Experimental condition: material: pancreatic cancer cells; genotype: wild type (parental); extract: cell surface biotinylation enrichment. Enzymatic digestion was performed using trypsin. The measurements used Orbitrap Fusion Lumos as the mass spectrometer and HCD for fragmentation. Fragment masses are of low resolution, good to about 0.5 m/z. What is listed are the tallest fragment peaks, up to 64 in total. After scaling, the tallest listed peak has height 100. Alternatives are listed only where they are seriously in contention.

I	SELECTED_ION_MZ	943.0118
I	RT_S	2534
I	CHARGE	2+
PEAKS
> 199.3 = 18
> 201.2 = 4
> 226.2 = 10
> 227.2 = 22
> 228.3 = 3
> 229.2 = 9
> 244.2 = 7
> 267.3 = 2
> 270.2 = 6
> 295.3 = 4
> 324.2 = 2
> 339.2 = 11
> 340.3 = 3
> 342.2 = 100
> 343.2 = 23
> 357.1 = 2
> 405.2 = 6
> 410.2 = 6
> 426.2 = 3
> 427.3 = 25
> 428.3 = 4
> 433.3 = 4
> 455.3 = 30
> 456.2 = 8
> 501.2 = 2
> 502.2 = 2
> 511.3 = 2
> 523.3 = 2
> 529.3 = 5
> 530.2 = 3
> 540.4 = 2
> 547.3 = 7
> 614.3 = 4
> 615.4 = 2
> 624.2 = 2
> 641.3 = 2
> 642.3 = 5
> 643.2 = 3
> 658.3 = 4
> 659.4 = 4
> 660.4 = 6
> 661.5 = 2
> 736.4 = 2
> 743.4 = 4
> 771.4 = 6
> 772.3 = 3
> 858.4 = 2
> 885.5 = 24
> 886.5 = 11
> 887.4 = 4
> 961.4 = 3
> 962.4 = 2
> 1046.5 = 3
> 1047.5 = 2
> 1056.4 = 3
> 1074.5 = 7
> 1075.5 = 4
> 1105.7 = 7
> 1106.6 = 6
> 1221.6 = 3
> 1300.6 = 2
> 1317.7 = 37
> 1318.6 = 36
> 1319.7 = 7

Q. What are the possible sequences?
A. IIDLIPDGYPQISCLPK, probability 99%

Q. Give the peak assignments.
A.
244.2 y2
547.3 y5
660.4 y6
885.5 y8
1105.7 y10
1317.7 y12
227.2 b2
342.2 b3
455.3 b4
226.2 y2-H2O
339.2 y3-H2O
529.3 y5-H2O
771.4 y7-NH3
1300.6 y12-NH3
324.2 b3-H2O
199.3 a2
427.3 a4
540.4 a5
456.2 b4 iso1
661.5 y6 iso1
772.3 y7-NH3 iso1
1318.6 y12 iso1

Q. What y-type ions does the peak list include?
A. y2, y5, y6, y8, y10 and y12.

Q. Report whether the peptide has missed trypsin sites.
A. Count: 0.

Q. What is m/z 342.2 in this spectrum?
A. m/z 342.2 is due to b3, that is, the first 3 residues (IID), charge 1+.